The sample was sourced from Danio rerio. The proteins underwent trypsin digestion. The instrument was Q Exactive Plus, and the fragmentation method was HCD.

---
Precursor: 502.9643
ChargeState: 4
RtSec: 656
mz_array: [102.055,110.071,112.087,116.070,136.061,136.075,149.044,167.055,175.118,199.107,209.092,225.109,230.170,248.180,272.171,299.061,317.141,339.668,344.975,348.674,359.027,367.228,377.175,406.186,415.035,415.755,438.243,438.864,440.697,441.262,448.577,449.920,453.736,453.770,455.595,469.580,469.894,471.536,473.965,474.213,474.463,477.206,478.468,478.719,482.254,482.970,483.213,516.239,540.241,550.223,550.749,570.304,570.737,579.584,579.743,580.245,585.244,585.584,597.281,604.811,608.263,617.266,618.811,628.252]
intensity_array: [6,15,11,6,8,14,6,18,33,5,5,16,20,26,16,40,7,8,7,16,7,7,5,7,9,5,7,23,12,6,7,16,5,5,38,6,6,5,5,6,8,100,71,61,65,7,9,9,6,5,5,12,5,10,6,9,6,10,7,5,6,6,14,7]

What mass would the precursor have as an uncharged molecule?
Taking the proton mass 1.00728 off the m/z and then multiplying by 4 gives 2007.828 Da.

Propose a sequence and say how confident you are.
[TMT6plex]-HDDRYDS[Phospho]DRYSDR
Match confidence: 99%
Also possible: nothing close

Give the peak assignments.
  175.118 y1
  377.175 y3
  540.241 y4
  348.674 y5 2+
  406.186 y6 2+
  367.228 b1
  482.254 b2
  597.281 b3
  516.239 b6 2+
  339.668 y5-H2O 2+
  440.697 y7-H3PO4 2+
  579.743 y9-H3PO4 2+
  550.749 b7-H3PO4 2+
  608.263 b8-H3PO4 2+
  478.468 precursor-H3PO4 4+
  550.223 int(DDRY)
  110.071 Imm-H
  112.087 Imm-R-NH3
  136.075 Imm-Y
  230.170 tag ion
  478.719 precursor-H3PO4 4+ 13C